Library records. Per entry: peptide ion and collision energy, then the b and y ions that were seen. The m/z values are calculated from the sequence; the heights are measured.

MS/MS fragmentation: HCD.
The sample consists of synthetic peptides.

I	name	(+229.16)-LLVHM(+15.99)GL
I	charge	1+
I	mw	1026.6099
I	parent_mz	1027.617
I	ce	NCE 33
> 555.407 1000 "b3"
> 456.338 730 "b2"
> 692.466 540 "b4"
> 343.254 280 "b1"
> 473.218 160 "y4"
> 839.501 70 "b5"
> 896.523 60 "b6"
> 336.159 50 "y3"
> 572.286 40 "y5"
> 685.370 40 "y6"
//

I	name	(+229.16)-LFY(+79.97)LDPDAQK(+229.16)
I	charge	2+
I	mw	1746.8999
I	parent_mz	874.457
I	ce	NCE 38
> 787.451 1000 "y5"
> 961.463 680 "b5"
> 343.254 590 "b1"
> 376.276 560 "y1"
> 575.371 560 "y3"
> 490.323 290 "b2"
> 733.352 190 "b3"
> 846.436 160 "b4"
> 504.334 130 "y2"
> 1173.543 110 "b7"
> 902.478 90 "y6"
> 690.398 50 "y4"
> 1015.562 50 "y7"
> 1405.660 40 "y9"
> 1244.580 20 "b8"
> 1258.592 20 "y8"
> 1372.639 20 "b9"
//

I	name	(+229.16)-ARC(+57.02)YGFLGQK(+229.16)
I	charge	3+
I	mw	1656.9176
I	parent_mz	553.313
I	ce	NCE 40
> 561.356 1000 "y3"
> 376.276 540 "y1"
> 674.440 270 "y4"
> 492.750 240 "b6 2+"
> 504.334 190 "y2"
> 419.216 170 "b5 2+"
> 984.492 160 "b6"
> 837.424 130 "b5"
> 229.158 110 "b2 2+"
> 577.803 100 "b8 2+"
> 549.292 90 "b7 2+"
> 878.530 90 "y6"
> 601.315 80 "y8 2+"
> 309.173 70 "b3 2+"
> 457.308 70 "b2"
> 641.832 70 "b9 2+"
> 1154.598 70 "b8"
> 301.207 50 "b1"
> 1097.576 50 "b7"
> 390.705 30 "b4 2+"
> 1041.593 30 "y7"
> 1201.624 30 "y8"
> 1282.656 30 "b9"
> 780.402 20 "b4"
//

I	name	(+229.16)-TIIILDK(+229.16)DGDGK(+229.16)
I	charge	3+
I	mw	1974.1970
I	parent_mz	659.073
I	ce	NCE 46
> 433.297 1000 "y2"
> 331.218 990 "b1"
> 444.302 850 "b2"
> 557.386 750 "b3"
> 605.346 610 "y4"
> 670.470 290 "b4"
> 376.276 260 "y1"
> 720.373 220 "y5"
> 898.581 160 "b6"
> 539.319 130 "y6 2+"
> 548.324 110 "y3"
> 783.554 80 "b5"
> 685.937 50 "b8 2+"
> 709.916 30 "y9 2+"
> 771.961 30 "b10 2+"
> 1077.630 30 "y6"
> 1192.657 30 "y7"
> 1305.741 30 "y8"
> 596.832 20 "y7 2+"
> 714.447 20 "b9 2+"
> 653.374 10 "y8 2+"
> 766.458 10 "y10 2+"
> 823.000 10 "y11 2+"
//

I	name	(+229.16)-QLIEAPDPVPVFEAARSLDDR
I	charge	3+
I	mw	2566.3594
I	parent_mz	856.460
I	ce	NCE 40
> 290.146 1000 "y2"
> 713.440 640 "b4"
> 358.229 630 "b1"
> 175.119 600 "y1"
> 786.412 590 "y14 2+"
> 471.313 550 "b2"
> 784.477 460 "b5"
> 996.556 460 "b7"
> 584.397 360 "b3"
> 688.352 280 "y12 2+"
> 120.081 70 "immonium F"
> 605.289 70 "y5"
> 452.236 50 "y8 2+"
> 1139.618 50 "b19 2+"
> 1192.677 40 "b9"
> 1375.696 40 "y12"
> 405.173 30 "y3"
> 927.971 30 "y17 2+"
> 1049.034 30 "y19 2+"
> 1105.576 30 "y20 2+"
> 518.257 20 "y4"
> 590.291 20 "y10 2+"
> 737.886 20 "y13 2+"
> 892.452 20 "y16 2+"
> 992.492 20 "y18 2+"
> 1179.575 20 "y10"
> 843.926 10 "y15 2+"
> 1093.609 10 "b8"
//

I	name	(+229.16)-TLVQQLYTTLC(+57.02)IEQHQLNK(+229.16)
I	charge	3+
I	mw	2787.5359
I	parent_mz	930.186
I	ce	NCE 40
> 799.488 1000 "b5"
> 912.572 770 "b6"
> 376.276 660 "y1"
> 603.403 640 "y3"
> 543.370 620 "b3"
> 490.319 500 "y2"
> 671.429 490 "b4"
> 731.461 480 "y4"
> 444.302 420 "b2"
> 868.520 400 "y5"
> 1075.635 320 "b7"
> 331.218 260 "b1"
> 1125.621 170 "y7"
> 996.579 100 "y6"
> 1176.683 100 "b8"
> 1277.730 80 "b9"
> 1238.705 70 "y8"
> 1398.736 70 "y9"
> 434.764 50 "y5 2+"
//

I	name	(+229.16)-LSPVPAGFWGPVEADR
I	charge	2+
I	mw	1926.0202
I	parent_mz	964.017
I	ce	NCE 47
> 343.254 1000 "b1"
> 175.119 910 "y1"
> 430.286 780 "b2"
> 361.183 260 "y3"
> 626.407 230 "b4"
> 527.339 90 "b3"
> 686.347 80 "y6"
> 743.368 80 "y7"
> 290.146 70 "y2"
> 490.226 60 "y4"
> 851.519 50 "b7"
> 929.448 50 "y8"
> 1301.627 50 "y12"
> 794.497 30 "b6"
> 1133.537 30 "y10"
> 589.294 20 "y5"
> 998.587 20 "b8"
> 1076.516 20 "y9"
> 1204.575 20 "y11"
> 1497.749 20 "y14"
//